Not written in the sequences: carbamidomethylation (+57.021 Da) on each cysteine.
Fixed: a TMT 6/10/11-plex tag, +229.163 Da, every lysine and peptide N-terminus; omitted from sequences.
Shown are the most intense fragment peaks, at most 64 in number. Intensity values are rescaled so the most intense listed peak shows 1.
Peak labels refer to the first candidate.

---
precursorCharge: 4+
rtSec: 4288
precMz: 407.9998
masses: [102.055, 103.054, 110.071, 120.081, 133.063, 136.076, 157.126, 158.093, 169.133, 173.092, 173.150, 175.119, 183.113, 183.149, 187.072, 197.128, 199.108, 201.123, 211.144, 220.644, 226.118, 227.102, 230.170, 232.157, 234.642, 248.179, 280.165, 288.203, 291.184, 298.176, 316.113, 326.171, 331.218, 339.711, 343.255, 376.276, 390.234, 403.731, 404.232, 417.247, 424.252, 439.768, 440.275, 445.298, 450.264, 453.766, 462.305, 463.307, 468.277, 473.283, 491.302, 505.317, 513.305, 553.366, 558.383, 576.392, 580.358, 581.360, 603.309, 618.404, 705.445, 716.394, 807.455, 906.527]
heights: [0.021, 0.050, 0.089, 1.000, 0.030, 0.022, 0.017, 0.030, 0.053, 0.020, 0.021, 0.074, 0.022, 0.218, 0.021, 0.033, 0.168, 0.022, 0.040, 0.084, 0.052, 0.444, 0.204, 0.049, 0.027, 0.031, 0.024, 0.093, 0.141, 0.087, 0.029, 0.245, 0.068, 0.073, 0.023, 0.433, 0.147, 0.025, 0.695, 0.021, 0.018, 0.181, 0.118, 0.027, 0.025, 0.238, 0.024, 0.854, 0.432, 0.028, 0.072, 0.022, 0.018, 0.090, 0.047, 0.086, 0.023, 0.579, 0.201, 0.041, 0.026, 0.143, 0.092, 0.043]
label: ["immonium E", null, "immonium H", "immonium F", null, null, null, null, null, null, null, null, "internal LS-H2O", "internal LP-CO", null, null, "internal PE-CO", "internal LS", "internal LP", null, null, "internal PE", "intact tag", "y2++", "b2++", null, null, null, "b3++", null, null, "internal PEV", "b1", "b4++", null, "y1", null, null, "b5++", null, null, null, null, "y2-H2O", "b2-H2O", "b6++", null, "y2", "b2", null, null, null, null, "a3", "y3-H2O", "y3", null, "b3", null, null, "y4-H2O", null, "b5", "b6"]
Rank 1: THLPEVFLSK 99%
Modified residues: only the fixed ones; Chemical formula: C71[13C]8H127N15[15N]2O19; Calculated mass: 1627.9703 Da; Error: -0.1 ppm; Cleavages seen: 9 of 9; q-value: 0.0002; Protein: Vitamin D-binding protein (GC, A0A8P0TJY2); Protein positions: 371-380; Taxon: Canis lupus

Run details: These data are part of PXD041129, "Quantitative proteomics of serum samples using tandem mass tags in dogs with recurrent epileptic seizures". Material from Canis lupus was analysed. Experimental condition: material: serum. Proteins were cut into peptides with trypsin. The data come from Q Exactive.